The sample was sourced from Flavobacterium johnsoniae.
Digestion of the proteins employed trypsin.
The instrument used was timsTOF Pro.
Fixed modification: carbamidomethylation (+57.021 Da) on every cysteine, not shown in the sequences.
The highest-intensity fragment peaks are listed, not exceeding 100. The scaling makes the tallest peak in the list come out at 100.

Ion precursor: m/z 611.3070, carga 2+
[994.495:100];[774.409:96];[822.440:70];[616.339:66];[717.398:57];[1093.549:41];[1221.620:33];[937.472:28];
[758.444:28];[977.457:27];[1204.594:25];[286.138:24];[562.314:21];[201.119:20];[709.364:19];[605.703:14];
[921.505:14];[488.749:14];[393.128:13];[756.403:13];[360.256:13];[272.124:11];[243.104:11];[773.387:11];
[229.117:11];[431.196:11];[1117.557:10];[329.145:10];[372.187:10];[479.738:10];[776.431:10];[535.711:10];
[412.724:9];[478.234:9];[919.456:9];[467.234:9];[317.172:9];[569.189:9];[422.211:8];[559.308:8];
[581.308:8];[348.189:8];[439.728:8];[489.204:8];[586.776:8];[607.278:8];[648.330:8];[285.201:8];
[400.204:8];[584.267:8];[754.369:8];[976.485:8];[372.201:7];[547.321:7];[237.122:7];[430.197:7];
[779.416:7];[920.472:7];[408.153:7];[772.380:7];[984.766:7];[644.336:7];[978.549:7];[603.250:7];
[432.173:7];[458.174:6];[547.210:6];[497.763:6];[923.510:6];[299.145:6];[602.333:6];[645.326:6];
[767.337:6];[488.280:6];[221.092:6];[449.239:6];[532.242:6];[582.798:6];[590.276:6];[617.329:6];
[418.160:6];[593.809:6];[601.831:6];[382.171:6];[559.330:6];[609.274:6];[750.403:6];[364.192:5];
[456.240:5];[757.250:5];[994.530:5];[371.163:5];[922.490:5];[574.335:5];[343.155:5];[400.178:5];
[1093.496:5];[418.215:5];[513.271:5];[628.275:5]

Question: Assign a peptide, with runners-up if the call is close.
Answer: GAN(deam)GVIM(ox)ITSNK
Estimated probability: 98%

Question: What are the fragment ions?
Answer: 348.19 -> y3 | 372.19 -> a5 | 382.17 -> b5-H2O | 400.18 -> b5 | 449.24 -> y4 | 513.27 -> b6 | 562.31 -> y5 | 582.80 -> y11 2+ | 709.36 -> y6 | 758.44 -> y7-CH4SO | 773.39 -> b8 | 822.44 -> y7 | 921.51 -> y8 | 1093.55 -> y10 | 1221.62 -> precursor

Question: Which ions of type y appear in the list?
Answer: y3, y4, y5, y6, y7, y8, y10 and y11.